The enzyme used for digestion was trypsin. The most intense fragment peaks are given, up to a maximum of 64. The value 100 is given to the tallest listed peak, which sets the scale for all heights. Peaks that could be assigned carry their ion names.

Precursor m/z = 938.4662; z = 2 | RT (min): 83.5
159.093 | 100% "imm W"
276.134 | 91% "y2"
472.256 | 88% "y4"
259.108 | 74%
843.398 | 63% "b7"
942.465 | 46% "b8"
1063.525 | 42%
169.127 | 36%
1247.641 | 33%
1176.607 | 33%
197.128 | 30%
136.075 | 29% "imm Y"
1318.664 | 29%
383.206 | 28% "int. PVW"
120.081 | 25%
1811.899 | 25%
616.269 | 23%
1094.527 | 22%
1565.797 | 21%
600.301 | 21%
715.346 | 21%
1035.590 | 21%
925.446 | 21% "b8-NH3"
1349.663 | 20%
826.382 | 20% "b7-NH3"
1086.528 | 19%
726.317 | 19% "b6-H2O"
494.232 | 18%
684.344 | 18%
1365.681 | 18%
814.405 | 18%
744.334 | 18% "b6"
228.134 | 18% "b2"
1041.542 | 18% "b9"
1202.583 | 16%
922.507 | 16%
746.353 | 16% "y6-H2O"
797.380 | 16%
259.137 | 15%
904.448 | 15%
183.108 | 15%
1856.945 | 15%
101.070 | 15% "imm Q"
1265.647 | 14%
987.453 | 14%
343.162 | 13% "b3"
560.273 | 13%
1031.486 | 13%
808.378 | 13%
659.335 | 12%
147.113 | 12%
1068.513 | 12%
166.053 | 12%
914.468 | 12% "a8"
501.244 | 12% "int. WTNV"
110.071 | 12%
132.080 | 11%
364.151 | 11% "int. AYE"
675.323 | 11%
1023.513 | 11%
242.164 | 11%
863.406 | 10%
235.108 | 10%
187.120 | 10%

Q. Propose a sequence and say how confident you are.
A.
- VQDWTNVVVAYEPVWA (prob. 0.99)

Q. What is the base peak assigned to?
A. Assignment for m/z 159.093: imm W, i.e. the immonium ion of tryptophan.

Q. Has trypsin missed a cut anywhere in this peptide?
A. No missed sites.

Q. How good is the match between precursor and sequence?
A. The calculated m/z comes out at 938.4674, for an error of -1.3 ppm.